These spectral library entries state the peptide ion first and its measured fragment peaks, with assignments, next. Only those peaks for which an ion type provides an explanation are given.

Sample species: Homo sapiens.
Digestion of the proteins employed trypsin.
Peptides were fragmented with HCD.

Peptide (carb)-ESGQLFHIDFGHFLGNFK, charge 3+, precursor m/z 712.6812
[
(101.071 13) (imm Q)
(102.055 82) (imm E)
(110.071 76) (imm H)
(120.081 50) (imm F)
(129.102 28) (y1-H2O)
(130.086 14) (y1-NH3)
(145.061 67) (a1)
(147.113 25) (y1)
(173.055 100) (b1)
(186.087 15) (int GQ)
(223.155 16) (int HI-CO)
(242.076 8) (b2-H2O)
(251.150 8) (int HI)
(260.088 20) (b2)
(273.119 42) (int SGQ)
(285.135 31) (int FH)
(294.181 13) (y2)
(299.098 13) (b3-H2O)
(317.109 7) (b3)
(366.177 10) (int HID)
(386.202 11) (int SGQL)
(398.219 22) (int LFH)
(465.245 39) (y4)
(513.245 10) (int FHID)
(578.330 31) (y5)
(725.398 57) (y6)
(862.459 8) (y7)
(919.482 15) (y8)
(1066.544 19) (y9)
(1181.571 27) (y10)
(1294.655 13) (y11)
]
Estimated confidence: firm

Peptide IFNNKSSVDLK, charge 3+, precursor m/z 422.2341
[
(120.081 76) (imm F)
(129.102 100) (y1-H2O)
(130.086 28) (y1-NH3)
(147.113 39) (y1)
(233.165 14) (a2)
(242.185 10) (y2-H2O)
(260.197 39) (y2)
(375.222 6) (y3)
(561.319 5) (y5)
(648.356 15) (y6)
(776.439 7) (y7)
]
Estimated confidence: firm